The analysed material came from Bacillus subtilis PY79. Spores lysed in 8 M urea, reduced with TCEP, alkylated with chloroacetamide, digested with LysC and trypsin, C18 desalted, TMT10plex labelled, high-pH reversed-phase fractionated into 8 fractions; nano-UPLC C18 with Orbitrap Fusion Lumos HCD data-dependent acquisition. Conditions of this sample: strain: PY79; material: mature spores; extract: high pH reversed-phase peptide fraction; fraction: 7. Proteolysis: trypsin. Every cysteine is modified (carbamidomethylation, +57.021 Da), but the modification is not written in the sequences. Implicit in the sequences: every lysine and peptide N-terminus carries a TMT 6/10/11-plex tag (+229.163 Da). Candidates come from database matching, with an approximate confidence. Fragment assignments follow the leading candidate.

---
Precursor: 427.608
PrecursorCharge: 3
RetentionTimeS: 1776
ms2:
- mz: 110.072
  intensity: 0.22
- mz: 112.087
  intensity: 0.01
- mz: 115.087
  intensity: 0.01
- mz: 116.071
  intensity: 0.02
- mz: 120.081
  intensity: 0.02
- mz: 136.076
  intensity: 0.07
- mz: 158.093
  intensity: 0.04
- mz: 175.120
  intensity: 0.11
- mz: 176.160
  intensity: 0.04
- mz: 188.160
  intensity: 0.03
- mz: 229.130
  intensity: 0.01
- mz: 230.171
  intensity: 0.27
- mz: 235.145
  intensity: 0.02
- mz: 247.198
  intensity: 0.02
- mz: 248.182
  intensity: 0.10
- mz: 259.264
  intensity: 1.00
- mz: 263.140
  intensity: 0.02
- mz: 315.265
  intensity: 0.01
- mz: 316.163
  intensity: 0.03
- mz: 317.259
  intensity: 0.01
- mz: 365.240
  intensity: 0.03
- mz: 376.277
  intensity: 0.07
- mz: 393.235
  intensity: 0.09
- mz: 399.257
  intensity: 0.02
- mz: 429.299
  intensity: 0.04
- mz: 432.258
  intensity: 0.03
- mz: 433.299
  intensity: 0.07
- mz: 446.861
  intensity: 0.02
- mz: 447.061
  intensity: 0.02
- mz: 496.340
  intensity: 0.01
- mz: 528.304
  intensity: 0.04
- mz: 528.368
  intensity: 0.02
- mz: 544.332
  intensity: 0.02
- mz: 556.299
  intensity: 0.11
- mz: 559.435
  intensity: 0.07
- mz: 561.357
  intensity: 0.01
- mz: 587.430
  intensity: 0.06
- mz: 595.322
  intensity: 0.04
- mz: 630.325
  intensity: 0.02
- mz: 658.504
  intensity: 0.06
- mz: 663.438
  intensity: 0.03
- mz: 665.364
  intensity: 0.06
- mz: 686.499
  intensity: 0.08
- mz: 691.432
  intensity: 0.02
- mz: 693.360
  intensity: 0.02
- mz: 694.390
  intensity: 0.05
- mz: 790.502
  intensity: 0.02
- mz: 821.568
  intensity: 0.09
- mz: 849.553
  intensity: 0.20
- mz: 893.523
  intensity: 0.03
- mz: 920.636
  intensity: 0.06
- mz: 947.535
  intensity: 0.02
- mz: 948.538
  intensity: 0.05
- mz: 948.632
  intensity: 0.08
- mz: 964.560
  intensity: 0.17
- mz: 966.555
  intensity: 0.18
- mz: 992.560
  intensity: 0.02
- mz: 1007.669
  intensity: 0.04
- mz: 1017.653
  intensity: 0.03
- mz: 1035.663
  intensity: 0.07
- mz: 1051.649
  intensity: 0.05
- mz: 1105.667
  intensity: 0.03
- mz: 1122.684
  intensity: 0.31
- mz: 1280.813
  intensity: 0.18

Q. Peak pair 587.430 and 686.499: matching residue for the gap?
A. Gap of 99.069 observed, consistent with residue mass 99.068 for valine (V).

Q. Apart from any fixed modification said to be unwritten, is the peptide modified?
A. Modifications to report: none.

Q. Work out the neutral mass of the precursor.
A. From (m/z − 1.00728) × 3 we get 1279.802 Da.

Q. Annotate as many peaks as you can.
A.
| m/z | ion |
|---|---|
| 175.120 | y1 |
| 432.258 | y4 |
| 595.322 | y5 |
| 694.390 | y6 |
| 587.430 | b1 |
| 686.499 | b2 |
| 948.632 | b4 |
| 1035.663 | b5 |
| 158.093 | y1-17 |
| 229.130 | y2-17 |
| 316.163 | y3-17 |
| 1017.653 | b5-18 |
| 559.435 | a1 |
| 658.504 | a2 |
| 821.568 | a3 |
| 920.636 | a4 |
| 1007.669 | a5 |
| 1280.813 | precursor |
| 112.087 | imm(R-17) |
| 136.076 | imm(Y) |
| 230.171 | cleaved tag |

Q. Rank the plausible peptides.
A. KVYVSAR
Posterior probability: 0.99
Other candidates: none

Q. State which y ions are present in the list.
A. y1, y4, y5 and y6.